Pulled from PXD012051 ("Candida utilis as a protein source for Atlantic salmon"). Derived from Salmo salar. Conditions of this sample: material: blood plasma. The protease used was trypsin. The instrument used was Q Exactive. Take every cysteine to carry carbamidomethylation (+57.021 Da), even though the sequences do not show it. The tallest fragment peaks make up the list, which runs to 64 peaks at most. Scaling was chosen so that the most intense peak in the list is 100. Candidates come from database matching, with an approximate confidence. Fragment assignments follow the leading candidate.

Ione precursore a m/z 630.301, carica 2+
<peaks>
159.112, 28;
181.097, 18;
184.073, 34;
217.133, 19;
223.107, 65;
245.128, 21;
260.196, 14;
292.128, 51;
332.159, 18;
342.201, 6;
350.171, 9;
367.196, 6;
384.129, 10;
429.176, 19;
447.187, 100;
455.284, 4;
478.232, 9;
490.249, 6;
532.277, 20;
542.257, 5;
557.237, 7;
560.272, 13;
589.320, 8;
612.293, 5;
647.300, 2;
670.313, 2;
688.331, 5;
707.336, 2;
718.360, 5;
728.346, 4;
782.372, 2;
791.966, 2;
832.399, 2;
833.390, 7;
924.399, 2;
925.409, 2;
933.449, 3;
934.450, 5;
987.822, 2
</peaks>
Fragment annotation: 159.112: a_2; 223.107: y_2; 332.159: b_3-H2O; 350.171: b_3; 447.187: PFSD internal; 478.232: b_4; 560.272: PFSDI internal; 707.336: PFSDIF internal; 782.372: y_7; 924.399: b_8; 925.409: b_8 isotope
What it could be:
  SVYQPFSDIFG (medium, 75%)